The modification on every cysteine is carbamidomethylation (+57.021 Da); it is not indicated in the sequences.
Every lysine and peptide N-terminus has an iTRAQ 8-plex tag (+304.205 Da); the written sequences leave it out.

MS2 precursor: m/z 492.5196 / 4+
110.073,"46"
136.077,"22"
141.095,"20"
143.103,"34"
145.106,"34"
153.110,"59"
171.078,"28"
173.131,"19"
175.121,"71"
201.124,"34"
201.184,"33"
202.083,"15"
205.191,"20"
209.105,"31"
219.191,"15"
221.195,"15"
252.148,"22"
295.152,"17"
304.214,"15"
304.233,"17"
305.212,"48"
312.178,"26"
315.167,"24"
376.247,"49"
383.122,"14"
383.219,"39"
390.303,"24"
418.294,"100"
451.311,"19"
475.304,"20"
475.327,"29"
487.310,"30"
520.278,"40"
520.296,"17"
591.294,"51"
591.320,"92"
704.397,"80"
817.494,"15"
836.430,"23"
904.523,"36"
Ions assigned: y1 +R at 175.121; y2 +H at 312.178; y3 +A at 383.219; y4 +H at 520.278; y5 +A at 591.320; y6 +I at 704.397; y7 +L at 817.494; y8 +S at 904.523; b1 +L at 418.294; b5 at 836.430; y2-NH3 at 295.152; b2-H2O at 487.310; a1 at 390.303; SL-CO internal at 173.131; SL internal at 201.124; NS internal at 202.083; AH internal at 209.105; LNS internal at 315.167; imm. H at 110.073
Plausible peptides: {"LSTDDLNSLIAHAHR": "99%"}
PTMs: only the fixed ones | Protein's organism: Felis catus | Neutral mass: 1966.049 Da

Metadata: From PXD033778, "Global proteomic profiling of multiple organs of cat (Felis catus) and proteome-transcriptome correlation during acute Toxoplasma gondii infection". The analysed material came from Felis catus. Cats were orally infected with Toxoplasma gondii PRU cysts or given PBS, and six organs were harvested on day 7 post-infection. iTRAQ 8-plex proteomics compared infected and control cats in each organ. Sample conditions: time: 7 days post-infection. The proteins were cleaved with trypsin. These spectra were measured on TripleTOF 5600.